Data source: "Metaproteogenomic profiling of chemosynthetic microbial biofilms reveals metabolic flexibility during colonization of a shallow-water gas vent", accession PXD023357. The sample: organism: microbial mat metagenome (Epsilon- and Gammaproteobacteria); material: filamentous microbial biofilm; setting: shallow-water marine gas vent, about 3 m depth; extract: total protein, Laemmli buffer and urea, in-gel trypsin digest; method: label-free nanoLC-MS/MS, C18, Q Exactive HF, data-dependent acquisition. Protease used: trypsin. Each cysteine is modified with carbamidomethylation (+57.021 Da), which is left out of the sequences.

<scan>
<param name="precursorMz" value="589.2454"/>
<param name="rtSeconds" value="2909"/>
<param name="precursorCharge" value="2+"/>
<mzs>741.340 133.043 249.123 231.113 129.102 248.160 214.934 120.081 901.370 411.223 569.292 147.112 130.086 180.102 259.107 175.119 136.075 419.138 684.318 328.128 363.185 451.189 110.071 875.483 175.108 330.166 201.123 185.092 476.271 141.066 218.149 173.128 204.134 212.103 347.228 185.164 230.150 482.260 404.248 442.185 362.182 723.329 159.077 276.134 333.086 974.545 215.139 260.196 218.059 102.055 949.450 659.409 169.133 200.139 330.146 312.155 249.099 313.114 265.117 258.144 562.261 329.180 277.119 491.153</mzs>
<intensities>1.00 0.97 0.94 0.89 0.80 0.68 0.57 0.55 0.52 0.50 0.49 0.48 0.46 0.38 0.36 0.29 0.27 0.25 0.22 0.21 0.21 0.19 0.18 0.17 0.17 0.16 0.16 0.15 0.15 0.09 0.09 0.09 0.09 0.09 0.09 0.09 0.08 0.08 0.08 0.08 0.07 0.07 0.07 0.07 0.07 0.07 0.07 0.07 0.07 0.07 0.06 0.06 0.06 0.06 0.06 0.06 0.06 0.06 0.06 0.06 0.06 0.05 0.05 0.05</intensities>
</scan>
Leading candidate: EFCGDSAYTK 99%
Theoretical neutral mass: 1176.4757 Da | Error: +0.4 ppm | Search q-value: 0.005 | Precursor neutral mass: 1176.476 Da
Ion assignments: {"102.055": "a1", "120.081": "imm F", "129.102": "y1-H2O", "130.086": "y1-NH3", "133.043": "imm C(cam)", "136.075": "imm Y", "141.066": "int. SA-H2O", "147.112": "y1", "159.077": "int. SA", "218.059": "int. CG", "230.150": "y2-H2O", "248.160": "y2", "249.123": "a2", "259.107": "b2-H2O", "265.117": "int. YT", "277.119": "b2", "333.086": "int. CGD", "411.223": "y3", "419.138": "b3-H2O", "442.185": "y8-H2O^2+", "451.189": "y8^2+", "482.260": "y4", "569.292": "y5", "684.318": "y6", "723.329": "y7-H2O", "741.340": "y7", "901.370": "y8"}